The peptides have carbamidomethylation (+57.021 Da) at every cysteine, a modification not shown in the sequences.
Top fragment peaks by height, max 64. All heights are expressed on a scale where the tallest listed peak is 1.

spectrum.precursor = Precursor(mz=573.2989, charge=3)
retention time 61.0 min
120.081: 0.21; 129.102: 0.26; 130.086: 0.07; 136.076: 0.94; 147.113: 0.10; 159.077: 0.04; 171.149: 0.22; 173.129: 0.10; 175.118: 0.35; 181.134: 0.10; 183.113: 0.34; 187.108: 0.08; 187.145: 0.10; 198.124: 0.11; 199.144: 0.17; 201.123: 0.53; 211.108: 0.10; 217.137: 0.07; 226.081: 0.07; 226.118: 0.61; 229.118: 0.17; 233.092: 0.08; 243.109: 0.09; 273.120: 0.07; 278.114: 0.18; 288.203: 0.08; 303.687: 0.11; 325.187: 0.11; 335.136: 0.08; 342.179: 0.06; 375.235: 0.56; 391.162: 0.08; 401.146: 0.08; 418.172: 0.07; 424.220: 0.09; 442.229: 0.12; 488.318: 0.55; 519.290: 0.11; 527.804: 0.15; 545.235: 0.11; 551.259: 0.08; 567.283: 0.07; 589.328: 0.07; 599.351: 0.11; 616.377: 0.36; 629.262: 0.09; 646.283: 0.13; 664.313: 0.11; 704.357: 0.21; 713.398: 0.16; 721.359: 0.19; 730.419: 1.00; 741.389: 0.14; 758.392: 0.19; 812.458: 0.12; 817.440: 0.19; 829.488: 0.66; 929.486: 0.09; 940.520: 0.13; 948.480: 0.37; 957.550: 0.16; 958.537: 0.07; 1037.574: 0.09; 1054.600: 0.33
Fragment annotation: 175.12 (y1 +R) | 288.20 (y2 +L) | 375.24 (y3 +S) | 488.32 (y4 +I) | 616.38 (y5 +Q) | 730.42 (y6 +N) | 829.49 (y7 +V) | 957.55 (y8 +Q) | 1054.60 (y9 +P) | 527.80 (y9++) | 229.12 (b2 +EV) | 599.35 (y5-NH3) | 713.40 (y6-NH3) | 812.46 (y7-NH3) | 940.52 (y8-NH3) | 1037.57 (y9-NH3) | 519.29 (y9-NH3++) | 211.11 (b2-H2O) | 545.24 (b5-H2O) | 646.28 (b6-H2O) | 201.12 (a2) | 159.08 (GT internal) | 198.12 (PQ-CO internal) | 226.12 (PQ internal) | 243.11 (NQ internal) | 273.12 (NGT internal) | 278.11 (YN internal) | 325.19 (PQV internal) | 335.14 (YNG internal) | 342.18 (QVN internal) | 567.28 (PQVNQ internal) | 136.08 (imm(Y))
Call: EVYNGTPQVNQISLR
Match confidence: secure, 99%
Mass error: -2.7 ppm
Intensity explained: 66%
Bond coverage: 10 of 14
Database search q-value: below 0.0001
Neutral mass: 1716.875 Da

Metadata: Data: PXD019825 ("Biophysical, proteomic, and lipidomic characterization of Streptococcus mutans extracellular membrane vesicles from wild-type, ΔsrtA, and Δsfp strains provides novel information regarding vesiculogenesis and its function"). The biological material was derived from Streptococcus mutans serotype C. Sample details: material: cytoplasmic membrane; medium: Terleckyj defined medium; genotype: wild type. Digestion: trypsin. Recorded on Q Exactive HF.